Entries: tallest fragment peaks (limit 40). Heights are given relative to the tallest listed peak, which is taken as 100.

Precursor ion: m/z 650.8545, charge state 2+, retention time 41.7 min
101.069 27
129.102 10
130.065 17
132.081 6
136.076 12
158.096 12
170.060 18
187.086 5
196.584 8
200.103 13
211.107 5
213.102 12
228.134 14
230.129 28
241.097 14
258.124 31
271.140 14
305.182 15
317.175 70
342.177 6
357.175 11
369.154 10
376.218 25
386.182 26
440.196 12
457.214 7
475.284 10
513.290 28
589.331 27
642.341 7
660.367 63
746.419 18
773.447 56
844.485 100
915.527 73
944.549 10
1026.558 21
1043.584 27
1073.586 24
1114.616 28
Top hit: WAQAALANVAGTK, very high
Mods: none
Molecular formula: C58H93N17O17
Calculated mass: 1299.6935 Da
Mass error: +0.7 ppm
Intensity explained: 71%
Cleavages seen: 10 of 12
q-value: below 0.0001
Measured neutral mass: 1299.694 Da
Fragment ions: [(129.102, "y1-H2O"), (200.103, "int. AQ"), (228.134, "int. VAG"), (230.129, "a2"), (258.124, "b2"), (271.140, "int. AQA"), (305.182, "y3"), (342.177, "int. AQAA"), (369.154, "b3-NH3"), (376.218, "y4"), (386.182, "b3"), (440.196, "b4-NH3"), (457.214, "b4"), (475.284, "y5"), (513.290, "y11-H2O++"), (589.331, "y6"), (642.341, "p-NH3++"), (660.367, "y7"), (773.447, "y8"), (844.485, "y9"), (915.527, "y10"), (1026.558, "y11-NH3"), (1043.584, "y11"), (1114.616, "y12")]

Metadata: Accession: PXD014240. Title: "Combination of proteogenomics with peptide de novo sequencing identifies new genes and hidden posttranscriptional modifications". Species: Sordaria macrospora. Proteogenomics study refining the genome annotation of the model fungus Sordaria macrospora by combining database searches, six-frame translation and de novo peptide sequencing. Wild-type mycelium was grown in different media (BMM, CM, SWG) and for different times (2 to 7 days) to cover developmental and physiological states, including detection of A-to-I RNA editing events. Recorded for this sample: strain: R19027 (wild type); genotype: wild type; genome: PRJNA391581; material: mycelium; time: 7 days; medium: BMM liquid medium; method: trypsin digestion, pH 8. The protease here was trypsin.